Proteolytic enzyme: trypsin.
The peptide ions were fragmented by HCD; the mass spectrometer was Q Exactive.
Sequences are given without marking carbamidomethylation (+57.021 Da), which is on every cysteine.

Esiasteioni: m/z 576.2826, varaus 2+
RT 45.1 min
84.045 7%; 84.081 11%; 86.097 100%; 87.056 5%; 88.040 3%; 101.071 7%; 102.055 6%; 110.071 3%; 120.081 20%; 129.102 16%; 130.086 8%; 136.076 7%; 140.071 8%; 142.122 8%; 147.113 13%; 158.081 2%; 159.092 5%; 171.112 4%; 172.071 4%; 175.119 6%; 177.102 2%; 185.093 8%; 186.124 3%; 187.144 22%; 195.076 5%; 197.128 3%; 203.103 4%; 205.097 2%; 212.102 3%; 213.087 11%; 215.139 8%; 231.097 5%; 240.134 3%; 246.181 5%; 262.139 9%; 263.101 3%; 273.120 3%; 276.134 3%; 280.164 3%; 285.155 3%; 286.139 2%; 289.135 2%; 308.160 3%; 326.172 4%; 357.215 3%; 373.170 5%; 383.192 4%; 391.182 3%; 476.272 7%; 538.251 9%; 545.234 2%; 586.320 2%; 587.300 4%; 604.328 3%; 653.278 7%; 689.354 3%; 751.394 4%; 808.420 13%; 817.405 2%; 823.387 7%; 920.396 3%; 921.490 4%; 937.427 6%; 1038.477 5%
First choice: ITNGLDFEDK
Confidence: confident, 99%
Formula: C50H78N12O19
Theoretical neutral mass: 1150.5506 Da
Precursor mass error: +0.0 ppm
Intensity explained: 64%
Backbone bonds with an ion: 8 of 9
Annotated peaks:
147.113  y1
262.139  y2
391.182  y3
538.251  y4
653.278  y5
823.387  y7
937.427  y8
1038.477  y9
215.139  b2
129.102  y1-H2O
130.086  y1-NH3
373.170  y3-H2O
920.396  y8-NH3
197.128  b2-H2O
187.144  a2
171.112  int. GL
172.071  int. NG
263.101  int. DF
273.120  int. TNG
285.155  int. NGL
286.139  int. GLD
84.045  Imm-E-H2O
84.081  Imm-K-NH3
86.097  Imm-L/I
87.056  Imm-N
88.040  Imm-D
102.055  Imm-E
120.081  Imm-F